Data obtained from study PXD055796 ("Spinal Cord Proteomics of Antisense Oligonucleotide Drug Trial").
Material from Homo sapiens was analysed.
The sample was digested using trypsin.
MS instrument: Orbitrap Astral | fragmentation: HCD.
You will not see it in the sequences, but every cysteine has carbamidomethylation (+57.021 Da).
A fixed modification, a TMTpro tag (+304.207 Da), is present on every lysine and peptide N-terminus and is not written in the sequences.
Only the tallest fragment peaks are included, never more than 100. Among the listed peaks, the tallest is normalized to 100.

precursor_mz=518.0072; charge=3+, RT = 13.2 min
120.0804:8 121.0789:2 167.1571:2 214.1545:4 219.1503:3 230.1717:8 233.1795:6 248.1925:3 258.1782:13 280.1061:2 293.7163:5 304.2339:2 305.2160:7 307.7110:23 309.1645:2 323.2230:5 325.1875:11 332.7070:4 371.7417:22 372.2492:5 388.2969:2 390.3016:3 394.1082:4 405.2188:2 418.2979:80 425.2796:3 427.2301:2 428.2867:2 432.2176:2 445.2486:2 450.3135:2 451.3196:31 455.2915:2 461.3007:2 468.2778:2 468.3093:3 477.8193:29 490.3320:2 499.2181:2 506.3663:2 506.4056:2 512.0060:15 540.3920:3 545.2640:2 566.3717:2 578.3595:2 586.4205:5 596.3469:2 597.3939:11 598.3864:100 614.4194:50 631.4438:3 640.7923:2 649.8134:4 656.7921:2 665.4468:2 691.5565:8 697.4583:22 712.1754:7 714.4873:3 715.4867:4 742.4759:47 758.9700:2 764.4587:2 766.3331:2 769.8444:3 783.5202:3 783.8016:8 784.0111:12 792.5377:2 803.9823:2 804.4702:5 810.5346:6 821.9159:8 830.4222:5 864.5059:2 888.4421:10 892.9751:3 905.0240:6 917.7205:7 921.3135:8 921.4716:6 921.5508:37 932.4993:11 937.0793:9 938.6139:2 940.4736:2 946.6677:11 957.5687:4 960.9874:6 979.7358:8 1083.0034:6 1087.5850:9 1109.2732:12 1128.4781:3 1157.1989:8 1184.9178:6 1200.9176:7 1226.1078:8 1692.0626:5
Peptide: IPVQLVFK, 99%
Modifications: only the fixed ones
Chemical formula: C63[13C]14H128N12[15N]4O16
Theoretical neutral mass: 1551.0045 Da
Precursor mass error: -3.1 ppm
From protein: CD109 antigen (CD109, Q6YHK3)
Species: Homo sapiens
Measured neutral mass: 1551.000 Da
Annotation:
120.0804: Imm-F
305.2160: whole tag
325.1875: internal PVQ
390.3016: a1
418.2979: b1
451.3196: y1
512.0060: prec-H2O 3+
586.4205: a3
598.3864: y2
614.4194: b3
697.4583: y3
714.4873: a4
742.4759: b4
810.5346: y4